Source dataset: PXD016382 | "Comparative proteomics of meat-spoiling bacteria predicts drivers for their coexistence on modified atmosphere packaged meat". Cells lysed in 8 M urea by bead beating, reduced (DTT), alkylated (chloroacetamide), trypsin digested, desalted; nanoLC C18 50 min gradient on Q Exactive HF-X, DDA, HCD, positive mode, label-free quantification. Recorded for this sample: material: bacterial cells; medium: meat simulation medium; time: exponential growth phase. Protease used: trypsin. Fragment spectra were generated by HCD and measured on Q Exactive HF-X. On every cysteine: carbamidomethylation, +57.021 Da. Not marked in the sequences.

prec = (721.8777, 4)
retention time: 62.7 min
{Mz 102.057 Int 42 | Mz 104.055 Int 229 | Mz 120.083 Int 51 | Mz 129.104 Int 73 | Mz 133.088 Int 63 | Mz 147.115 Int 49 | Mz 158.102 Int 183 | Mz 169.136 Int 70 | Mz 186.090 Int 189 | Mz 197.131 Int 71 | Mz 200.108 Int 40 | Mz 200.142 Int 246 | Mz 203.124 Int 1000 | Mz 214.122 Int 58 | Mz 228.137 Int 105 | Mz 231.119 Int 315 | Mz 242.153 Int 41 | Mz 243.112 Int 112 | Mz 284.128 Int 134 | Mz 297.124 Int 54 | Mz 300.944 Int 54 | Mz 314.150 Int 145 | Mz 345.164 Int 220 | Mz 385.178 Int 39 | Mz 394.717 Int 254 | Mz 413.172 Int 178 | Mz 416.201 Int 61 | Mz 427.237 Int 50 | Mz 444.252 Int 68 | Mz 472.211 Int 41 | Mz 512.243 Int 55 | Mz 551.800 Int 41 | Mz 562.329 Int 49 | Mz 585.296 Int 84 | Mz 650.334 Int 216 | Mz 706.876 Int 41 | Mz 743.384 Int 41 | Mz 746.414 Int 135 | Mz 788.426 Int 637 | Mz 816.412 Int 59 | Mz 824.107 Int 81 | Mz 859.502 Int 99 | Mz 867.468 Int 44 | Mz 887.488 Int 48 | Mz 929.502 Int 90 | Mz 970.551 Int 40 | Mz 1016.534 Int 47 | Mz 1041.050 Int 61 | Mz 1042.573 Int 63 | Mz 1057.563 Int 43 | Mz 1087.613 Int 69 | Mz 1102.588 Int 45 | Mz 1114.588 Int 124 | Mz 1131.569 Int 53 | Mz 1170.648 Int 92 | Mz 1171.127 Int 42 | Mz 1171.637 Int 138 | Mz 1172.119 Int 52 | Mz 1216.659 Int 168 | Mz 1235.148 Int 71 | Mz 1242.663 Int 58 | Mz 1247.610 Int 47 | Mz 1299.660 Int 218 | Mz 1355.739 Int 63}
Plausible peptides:
1. MVNAGALFAEFHALLPADEVPEKTEGK [99%]
Elemental formula: C130H202N32O40S; Calculated monoisotopic mass: 2883.4477 Da; Precursor error: +11.8 ppm; Intensity explained: 69%; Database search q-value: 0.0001; Neutral mass: 2883.482 Da; Residues whose order the peaks leave open: M1-V2, G5-A6, A9-F11, H12-L14, P16-A17, P21-E22, K23-G26
Matched peaks: 147.115: y1 | 562.329: y5 | 788.426: y7 | 394.717: y7++ | 887.488: y8 | 444.252: y8++ | 1016.534: y9 | 1131.569: y10 | 1299.660: y12 | 650.334: y12++ | 706.876: y13++ | 867.468: y16++ | 1041.050: y19++ | 1114.588: y20++ | 743.384: y20+++ | 1171.127: y21++ | 1235.148: y23++ | 231.119: b2 | 345.164: b3 | 416.201: b4 | 129.104: y1-H2O | 203.124: a2 | 169.136: internal VP-CO | 186.090: internal NA | 197.131: internal VP | 214.122: internal VN | 242.153: internal GAL | 243.112: internal NAG | 284.128: internal PAD | 314.150: internal NAGA | 413.172: internal PADE | 512.243: internal PADEV | 102.057: Imm-E | 104.055: Imm-M | 120.083: Imm-F
Looks chimeric with: NIEDLLSEEILR, charge 2, m/z 722.40; its peaks: 228.137: b2 | 472.211: b4 | 585.296: b5 | 746.414: y6 | 859.502: y7 | 1087.613: y9 | 1216.659: y10